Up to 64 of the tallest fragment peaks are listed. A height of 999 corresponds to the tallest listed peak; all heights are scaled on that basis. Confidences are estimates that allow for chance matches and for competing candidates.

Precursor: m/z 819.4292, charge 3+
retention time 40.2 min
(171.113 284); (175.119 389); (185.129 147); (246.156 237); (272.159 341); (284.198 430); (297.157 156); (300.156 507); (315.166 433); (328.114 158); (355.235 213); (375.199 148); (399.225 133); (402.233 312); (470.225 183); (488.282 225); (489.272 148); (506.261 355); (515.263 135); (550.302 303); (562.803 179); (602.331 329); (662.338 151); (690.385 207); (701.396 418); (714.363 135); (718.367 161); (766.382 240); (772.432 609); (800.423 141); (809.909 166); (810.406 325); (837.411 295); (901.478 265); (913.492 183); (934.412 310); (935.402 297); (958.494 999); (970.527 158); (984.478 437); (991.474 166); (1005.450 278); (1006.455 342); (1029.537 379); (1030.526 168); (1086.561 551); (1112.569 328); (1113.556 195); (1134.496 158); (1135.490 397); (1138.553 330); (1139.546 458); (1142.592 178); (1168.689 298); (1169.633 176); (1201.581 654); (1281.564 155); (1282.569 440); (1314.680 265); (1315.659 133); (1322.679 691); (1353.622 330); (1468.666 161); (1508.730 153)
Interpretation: (+57.02)-IEVGKENTTIIDGAGEAVNIEAR
Confidence in the match: 80%
Lower-ranked matches: IE(+57.02)VGKENTTIIDGAGEAVNIEAR 10%
The fragments leave the site open.
Matched peaks (first sequence): {"b(1)": 171.113, "y(1)": 175.119, "y(2)": 246.156, "a(2)": 272.159, "internal-GKE-H2O": 297.157, "b(2)": 300.156, "internal-GKE": 315.166, "y(3)": 375.199, "b(3)": 399.225, "y(4)": 488.282, "b(9)-H2O++": 506.261, "b(9)++": 515.263, "b(10)-H2O++": 562.803, "y(5)": 602.331, "y(6)": 701.396, "b(13)++": 714.363, "y(7)": 772.432, "b(7)-NH3": 810.406, "y(8)": 901.478, "y(9)": 958.494, "b(9)": 1029.537, "y(11)": 1086.561, "b(10)": 1142.592, "y(12)": 1201.581, "y(13)": 1314.680}

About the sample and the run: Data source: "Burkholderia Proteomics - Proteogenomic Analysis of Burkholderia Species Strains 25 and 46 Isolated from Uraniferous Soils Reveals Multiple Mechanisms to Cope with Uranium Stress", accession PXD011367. The analysed material came from Burkholderia sp. H5.7(2011). Sample conditions: strain: SRS-46; genome: SAMN08567954; material: cells; treatment: untreated (no uranium); dose: 0 µM uranium; time: 1 day; medium: 4 M medium with 0.04% yeast extract. Protein cleavage by trypsin. The instrument used was Q Exactive.